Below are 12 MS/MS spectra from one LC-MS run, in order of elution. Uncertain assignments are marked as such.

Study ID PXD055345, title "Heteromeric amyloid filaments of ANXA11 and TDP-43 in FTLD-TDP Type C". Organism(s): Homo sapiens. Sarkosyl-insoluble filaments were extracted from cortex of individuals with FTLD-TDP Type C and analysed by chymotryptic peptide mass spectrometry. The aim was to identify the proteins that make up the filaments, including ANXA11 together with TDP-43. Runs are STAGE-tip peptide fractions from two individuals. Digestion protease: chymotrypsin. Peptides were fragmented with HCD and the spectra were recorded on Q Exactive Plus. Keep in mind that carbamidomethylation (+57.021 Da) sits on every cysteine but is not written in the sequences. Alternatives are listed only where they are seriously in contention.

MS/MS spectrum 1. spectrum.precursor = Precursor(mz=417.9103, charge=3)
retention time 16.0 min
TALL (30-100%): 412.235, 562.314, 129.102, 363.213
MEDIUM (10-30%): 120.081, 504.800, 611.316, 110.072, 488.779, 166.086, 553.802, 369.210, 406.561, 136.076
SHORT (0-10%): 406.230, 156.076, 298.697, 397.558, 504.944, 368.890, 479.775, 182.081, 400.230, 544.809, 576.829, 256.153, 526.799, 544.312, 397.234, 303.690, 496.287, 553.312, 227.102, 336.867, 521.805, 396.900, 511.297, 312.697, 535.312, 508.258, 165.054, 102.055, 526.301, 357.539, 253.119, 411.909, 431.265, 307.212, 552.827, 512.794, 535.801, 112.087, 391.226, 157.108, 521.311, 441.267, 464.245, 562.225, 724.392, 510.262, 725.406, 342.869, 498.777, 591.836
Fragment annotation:
y1: 166.086
y2: 253.119
y4: 510.262
y5: 611.316
y6: 724.392
y8^2+: 504.800
y8^3+: 336.867
y9^2+: 562.314
b3: 400.230
y8-17^2+: 496.287
y9-18^2+: 553.312
y9-17^2+: 553.802
b2-17: 227.102
b4-17: 511.297
b4-17^2+: 256.153
b5-17^2+: 312.697
b6-17^2+: 363.213
b7-17^2+: 441.267
b9-17^2+: 535.312
parent-18^3+: 411.909
parent-17^3+: 412.235
Imm-R-17: 112.087
Imm-F: 120.081
Match: KDRKITRTSF
Confidence: 99%
Lower-ranked matches: none found
Mods: none; Monoisotopic mass: 1250.7095 Da; Taxon: Homo sapiens

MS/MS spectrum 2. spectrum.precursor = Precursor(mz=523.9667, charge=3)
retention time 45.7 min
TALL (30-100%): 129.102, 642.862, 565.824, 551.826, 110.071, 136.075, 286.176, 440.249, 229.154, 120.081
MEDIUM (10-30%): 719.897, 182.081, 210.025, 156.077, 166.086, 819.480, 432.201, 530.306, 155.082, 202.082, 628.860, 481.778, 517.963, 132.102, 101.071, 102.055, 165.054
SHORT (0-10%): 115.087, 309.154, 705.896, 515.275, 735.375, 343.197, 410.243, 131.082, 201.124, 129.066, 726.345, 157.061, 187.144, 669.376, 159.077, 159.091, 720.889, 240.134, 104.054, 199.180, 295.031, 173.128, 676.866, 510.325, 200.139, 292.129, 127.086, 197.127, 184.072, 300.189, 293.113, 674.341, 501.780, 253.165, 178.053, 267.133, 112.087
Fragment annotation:
y1: 132.102
y3: 286.176
y4: 343.197
y5: 440.249
b9^2+: 481.778
b10^2+: 530.306
b11^2+: 565.824
b13^2+: 642.862
b15^2+: 719.897
b2-17: 253.165
b2-17^2+: 127.086
parent-18^3+: 517.963
PGPG internal: 309.154
Imm-R-17: 112.087
Match: LRPRTSPPGPAPGPGL
Confidence: 90%
Lower-ranked matches: none found
Mods: none; Monoisotopic mass: 1568.8787 Da; Taxon: Homo sapiens

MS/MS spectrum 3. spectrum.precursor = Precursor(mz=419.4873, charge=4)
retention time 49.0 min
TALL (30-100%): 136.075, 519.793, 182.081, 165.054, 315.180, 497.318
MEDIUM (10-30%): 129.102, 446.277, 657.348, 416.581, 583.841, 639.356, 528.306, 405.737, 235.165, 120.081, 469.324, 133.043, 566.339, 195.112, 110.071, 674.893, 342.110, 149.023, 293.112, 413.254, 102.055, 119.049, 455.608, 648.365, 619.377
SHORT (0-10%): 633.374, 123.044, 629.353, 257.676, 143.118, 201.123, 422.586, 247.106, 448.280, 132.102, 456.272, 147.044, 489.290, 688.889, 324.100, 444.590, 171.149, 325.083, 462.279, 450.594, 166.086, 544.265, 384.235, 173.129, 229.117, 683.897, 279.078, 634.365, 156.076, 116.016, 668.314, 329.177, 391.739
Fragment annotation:
y1: 182.081
b8^2+: 405.737
b9^2+: 462.279
b10^2+: 519.793
b11^2+: 583.841
b12^2+: 633.374
b12^3+: 422.586
b13^3+: 455.608
y2-18: 293.112
Imm-E: 102.055
Imm-Y: 136.075
Match: LRAARAGNLDKVVEY
Confidence: 98%
Lower-ranked matches: none found
Mods: none; Monoisotopic mass: 1673.9213 Da; Taxon: Homo sapiens

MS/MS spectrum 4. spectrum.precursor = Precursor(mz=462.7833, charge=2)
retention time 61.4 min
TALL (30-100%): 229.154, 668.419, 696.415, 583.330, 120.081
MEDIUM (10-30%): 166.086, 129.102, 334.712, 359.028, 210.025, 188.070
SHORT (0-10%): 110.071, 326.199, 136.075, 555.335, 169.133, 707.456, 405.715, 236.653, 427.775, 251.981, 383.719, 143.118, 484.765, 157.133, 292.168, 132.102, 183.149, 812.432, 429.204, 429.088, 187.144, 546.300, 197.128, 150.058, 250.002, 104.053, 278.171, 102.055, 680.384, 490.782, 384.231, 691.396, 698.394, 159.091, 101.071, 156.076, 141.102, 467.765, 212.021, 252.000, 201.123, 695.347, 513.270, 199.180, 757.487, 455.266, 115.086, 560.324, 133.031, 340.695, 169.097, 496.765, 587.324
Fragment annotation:
y1: 132.102
y2: 229.154
b5: 583.330
b5^2+: 292.168
b6: 696.415
a2: 157.133
a5: 555.335
a6: 668.419
IRN internal: 384.231
Imm-Q: 101.071
Match: AIRNQLPL
Confidence: 70%
Lower-ranked matches: RINAQLPL, 5%
Different peptides fit this precursor.

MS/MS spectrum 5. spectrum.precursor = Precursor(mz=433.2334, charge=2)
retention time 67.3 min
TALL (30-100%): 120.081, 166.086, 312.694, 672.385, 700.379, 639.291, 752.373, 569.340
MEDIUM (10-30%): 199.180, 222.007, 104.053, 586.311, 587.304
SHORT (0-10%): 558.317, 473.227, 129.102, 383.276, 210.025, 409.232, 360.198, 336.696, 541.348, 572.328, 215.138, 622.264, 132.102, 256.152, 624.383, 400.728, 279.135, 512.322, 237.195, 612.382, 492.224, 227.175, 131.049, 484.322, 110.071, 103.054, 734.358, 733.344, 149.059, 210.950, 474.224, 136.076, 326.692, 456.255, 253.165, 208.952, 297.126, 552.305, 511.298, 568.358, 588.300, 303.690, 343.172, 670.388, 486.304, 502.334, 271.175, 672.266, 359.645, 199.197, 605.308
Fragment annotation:
y1: 166.086
y2: 297.126
y5: 639.291
y6: 752.373
b2: 227.175
b3: 383.276
b4: 512.322
b5: 569.340
b6: 700.379
y5-17: 622.264
y6-18: 734.358
a2: 199.180
a4: 484.322
a5: 541.348
a6: 672.385
REG internal: 343.172
LREG internal: 456.255
Imm-M: 104.053
Imm-F: 120.081
Match: LLREGMF
Confidence: 90%
Lower-ranked matches: none found
Mods: none; Monoisotopic mass: 864.4528 Da; Taxon: Homo sapiens

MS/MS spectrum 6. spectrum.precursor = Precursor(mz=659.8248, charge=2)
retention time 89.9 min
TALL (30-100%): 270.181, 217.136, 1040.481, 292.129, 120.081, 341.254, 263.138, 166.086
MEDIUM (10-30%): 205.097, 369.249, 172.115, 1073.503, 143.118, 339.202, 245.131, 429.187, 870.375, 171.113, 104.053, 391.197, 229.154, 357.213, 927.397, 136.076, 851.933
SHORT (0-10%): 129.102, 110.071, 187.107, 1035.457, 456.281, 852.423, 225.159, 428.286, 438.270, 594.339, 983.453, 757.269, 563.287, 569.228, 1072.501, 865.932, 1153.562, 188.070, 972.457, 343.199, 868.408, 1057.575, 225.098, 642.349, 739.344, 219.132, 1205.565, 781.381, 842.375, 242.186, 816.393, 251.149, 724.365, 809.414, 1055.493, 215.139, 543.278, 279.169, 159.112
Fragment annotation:
y1: 166.086
y2: 279.169
y9: 1035.457
y11: 1205.565
b2: 171.113
b7: 724.365
b8: 852.423
b9: 983.453
b10: 1040.481
b11: 1153.562
a2: 143.118
Imm-M: 104.053
Imm-H: 110.071
Imm-F: 120.081
Match: LGISESHQMGIF
Confidence: 99%
Lower-ranked matches: none found
Mods: none; Monoisotopic mass: 1317.6387 Da; Taxon: Homo sapiens

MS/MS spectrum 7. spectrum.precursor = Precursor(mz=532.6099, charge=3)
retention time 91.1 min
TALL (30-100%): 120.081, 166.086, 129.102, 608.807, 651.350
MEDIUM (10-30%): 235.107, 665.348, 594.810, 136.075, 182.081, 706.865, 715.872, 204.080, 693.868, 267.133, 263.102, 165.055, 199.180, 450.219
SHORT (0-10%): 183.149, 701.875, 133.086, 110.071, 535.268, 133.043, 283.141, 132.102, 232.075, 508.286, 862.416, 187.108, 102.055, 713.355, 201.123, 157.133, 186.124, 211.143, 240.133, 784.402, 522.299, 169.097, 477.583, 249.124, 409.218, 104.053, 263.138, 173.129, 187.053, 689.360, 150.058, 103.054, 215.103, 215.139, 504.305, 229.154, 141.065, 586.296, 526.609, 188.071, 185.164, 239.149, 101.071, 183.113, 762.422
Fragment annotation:
y1: 166.086
y2: 267.133
b7: 784.402
b8^2+: 450.219
b10^2+: 535.268
b11^2+: 608.807
b12^2+: 665.348
b13^2+: 715.872
y2-18: 249.124
b2-18: 141.065
b13-18^2+: 706.865
parent-18^3+: 526.609
IT internal: 215.139
Imm-E: 102.055
Imm-F: 120.081
Match: TGPRERSDLGFITF
Confidence: 90%
Lower-ranked matches: none found
Mods: none; Monoisotopic mass: 1594.8104 Da; Taxon: Homo sapiens

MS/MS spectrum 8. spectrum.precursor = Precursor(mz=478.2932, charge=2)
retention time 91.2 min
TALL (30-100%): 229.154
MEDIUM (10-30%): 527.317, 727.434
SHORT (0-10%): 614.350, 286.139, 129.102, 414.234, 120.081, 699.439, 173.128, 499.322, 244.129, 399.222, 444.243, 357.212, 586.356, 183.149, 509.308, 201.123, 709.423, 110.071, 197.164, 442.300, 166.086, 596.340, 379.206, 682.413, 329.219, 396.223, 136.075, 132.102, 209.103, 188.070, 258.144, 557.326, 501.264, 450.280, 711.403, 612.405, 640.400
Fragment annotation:
y1: 132.102
y2: 229.154
b2: 201.123
b3: 329.219
b4: 444.243
b5: 501.264
b6: 614.350
b7: 727.434
b6-18: 596.340
b7-18: 709.423
a2: 173.128
a6: 586.356
a7: 699.439
KD internal: 244.129
DGL internal: 286.139
LKD internal: 357.212
DGLI internal: 399.222
LKDG internal: 414.234
Match: SLKDGLIPL
Confidence: 98%
Lower-ranked matches: none found
Mods: none; Monoisotopic mass: 954.5750 Da; Taxon: Homo sapiens

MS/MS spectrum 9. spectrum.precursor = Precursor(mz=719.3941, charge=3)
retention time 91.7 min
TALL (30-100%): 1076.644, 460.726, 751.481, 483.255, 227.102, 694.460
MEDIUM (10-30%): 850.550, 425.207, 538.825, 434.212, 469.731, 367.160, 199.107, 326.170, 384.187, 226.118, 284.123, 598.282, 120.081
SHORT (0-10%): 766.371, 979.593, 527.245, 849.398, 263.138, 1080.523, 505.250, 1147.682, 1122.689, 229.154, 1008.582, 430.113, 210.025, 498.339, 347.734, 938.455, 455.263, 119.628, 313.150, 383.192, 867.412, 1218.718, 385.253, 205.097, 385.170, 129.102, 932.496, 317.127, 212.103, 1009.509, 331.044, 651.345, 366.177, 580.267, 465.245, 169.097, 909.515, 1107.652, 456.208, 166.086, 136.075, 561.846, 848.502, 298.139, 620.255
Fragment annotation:
y2: 229.154
y3: 385.253
y4: 498.339
y6: 694.460
y6^2+: 347.734
y7: 751.481
y8: 850.550
y9: 979.593
y10: 1076.644
y10^2+: 538.825
y11: 1147.682
y12: 1218.718
b2: 226.118
b3: 313.150
b4: 384.187
b5: 483.255
b7: 651.345
b8: 766.371
b9: 867.412
b10: 938.455
b12: 1080.523
b4-18: 366.177
b4-17: 367.160
b5-18: 465.245
a5: 455.263
PA internal: 169.097
PE-28 internal: 199.107
PE internal: 227.102
PAD internal: 284.123
APE internal: 298.139
PEV internal: 326.170
VPAD internal: 383.192
PADT internal: 385.170
PADTA internal: 456.208
PADTAA internal: 527.245
Match: PQSAVPADTAAAPEVGPVLRPL
Confidence: 90%
Lower-ranked matches: none found
Mods: none; Monoisotopic mass: 2155.1637 Da

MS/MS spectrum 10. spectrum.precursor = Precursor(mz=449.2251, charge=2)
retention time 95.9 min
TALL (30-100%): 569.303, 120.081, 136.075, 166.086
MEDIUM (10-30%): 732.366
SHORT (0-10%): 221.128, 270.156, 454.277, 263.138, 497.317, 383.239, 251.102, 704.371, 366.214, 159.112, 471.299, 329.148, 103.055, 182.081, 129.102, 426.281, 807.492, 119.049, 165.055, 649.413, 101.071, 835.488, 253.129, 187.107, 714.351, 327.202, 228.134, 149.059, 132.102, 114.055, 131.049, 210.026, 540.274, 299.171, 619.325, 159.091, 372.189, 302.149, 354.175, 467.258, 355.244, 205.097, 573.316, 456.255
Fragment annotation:
y1: 166.086
y2: 329.148
b1: 114.055
b2: 270.156
b3: 383.239
b4: 454.277
b5: 569.303
b6: 732.366
b2-17: 253.129
b3-17: 366.214
b6-18: 714.351
a3: 355.244
a4: 426.281
a6: 704.371
RLAD internal: 456.255
Imm-F: 120.081
Imm-Y: 136.075
Match: [+42.0106]-ARLADYF
Confidence: 98%
Lower-ranked matches: none found
Mods: acetylation on the N-terminus; Monoisotopic mass: 896.4392 Da

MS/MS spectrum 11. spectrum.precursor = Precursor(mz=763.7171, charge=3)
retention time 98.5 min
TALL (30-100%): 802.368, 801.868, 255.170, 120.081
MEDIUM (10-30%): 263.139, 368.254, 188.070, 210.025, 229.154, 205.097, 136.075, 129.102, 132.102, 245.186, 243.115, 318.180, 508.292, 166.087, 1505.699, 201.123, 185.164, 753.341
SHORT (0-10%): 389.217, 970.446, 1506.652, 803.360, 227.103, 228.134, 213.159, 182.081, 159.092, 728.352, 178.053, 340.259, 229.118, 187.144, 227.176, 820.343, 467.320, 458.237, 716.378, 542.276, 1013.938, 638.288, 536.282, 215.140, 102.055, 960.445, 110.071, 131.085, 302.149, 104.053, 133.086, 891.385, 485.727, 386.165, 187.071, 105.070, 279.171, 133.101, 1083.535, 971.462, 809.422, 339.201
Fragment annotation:
y1: 132.102
y2: 245.186
b2: 187.071
b4: 386.165
b7: 728.352
b9: 970.446
b10: 1083.535
y2-18: 227.176
y9-17: 960.445
Imm-E: 102.055
Imm-F: 120.081
Match: ADAQTQIQNIAASFDQEAAAIL
Confidence: 90%
Lower-ranked matches: none found
Mods: none; Monoisotopic mass: 2288.1285 Da; Taxon: Homo sapiens

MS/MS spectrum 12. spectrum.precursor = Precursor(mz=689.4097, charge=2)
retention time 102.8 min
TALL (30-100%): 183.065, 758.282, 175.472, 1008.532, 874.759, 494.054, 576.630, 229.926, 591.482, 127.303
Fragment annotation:
y9: 1008.532
Match: KIKKSVTKGEM[+15.9949]L
Confidence: 45%
Lower-ranked matches: none found